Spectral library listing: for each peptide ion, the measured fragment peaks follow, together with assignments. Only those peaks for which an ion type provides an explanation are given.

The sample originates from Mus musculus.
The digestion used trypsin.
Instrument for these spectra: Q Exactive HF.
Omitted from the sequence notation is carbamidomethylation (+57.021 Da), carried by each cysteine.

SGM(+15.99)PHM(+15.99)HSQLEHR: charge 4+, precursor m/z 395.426
110.0716 77 imm H
117.0659 32 a2
145.0609 26 b2
175.1189 90 y1
205.0638 25 internal GM(+15.99)
235.1180 24 internal PH
312.1772 100 y2
429.8723 26 y10(3+)
441.2199 59 y3
554.2999 21 y4
Posterior probability: 99%

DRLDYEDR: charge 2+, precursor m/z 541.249
102.0555 6 imm E
112.0871 14 imm R-NH3
136.0759 10 imm Y
158.0924 11 y1-NH3
175.1189 100 y1
255.1085 29 b2-NH3
272.1354 5 b2
273.1197 11 y2-NH3
290.1455 49 y2
385.2192 6 b3
475.2200 4 y7-NH3(2+)
483.7357 84 y7(2+)
500.2455 37 b4
532.7385 17 p-NH3(2+)
582.2508 30 y4
663.3101 5 b5
697.2758 18 y5
764.3557 14 a6
792.3531 29 b6
810.3602 23 y6
907.3820 27 b7
Posterior probability: 99%